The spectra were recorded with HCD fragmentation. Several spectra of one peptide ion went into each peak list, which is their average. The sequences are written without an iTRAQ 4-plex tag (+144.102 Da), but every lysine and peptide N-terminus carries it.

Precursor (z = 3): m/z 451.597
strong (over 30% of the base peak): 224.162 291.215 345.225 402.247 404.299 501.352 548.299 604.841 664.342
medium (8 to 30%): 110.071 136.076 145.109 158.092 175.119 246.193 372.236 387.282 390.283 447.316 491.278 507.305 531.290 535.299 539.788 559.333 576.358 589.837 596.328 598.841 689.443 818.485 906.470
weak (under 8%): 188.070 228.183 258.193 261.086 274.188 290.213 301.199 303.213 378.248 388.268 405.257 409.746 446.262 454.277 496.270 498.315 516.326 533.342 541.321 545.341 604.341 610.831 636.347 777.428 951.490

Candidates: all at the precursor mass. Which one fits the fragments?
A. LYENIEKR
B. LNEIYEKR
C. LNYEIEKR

C = LNYEIEKR. Totals of matched b and y ions: 13 for A, 11 for B and 17 for C.

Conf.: confident, 99%
What each peak is:
136.076  immonium Y
145.109  cleaved tag
158.092  y1-NH3
175.119  y1
224.162  y2 2+
258.193  b1
345.225  y4 2+
372.236  b2
402.247  int. EK
409.746  y5 2+
447.316  y2
491.278  y6 2+
507.305  a3
535.299  b3
539.788  y7-NH3 2+
548.299  y7 2+
559.333  y3-NH3
576.358  y3
589.837  b7 2+
636.347  a4
664.342  b4
689.443  y4
777.428  b5
818.485  y5
906.470  b6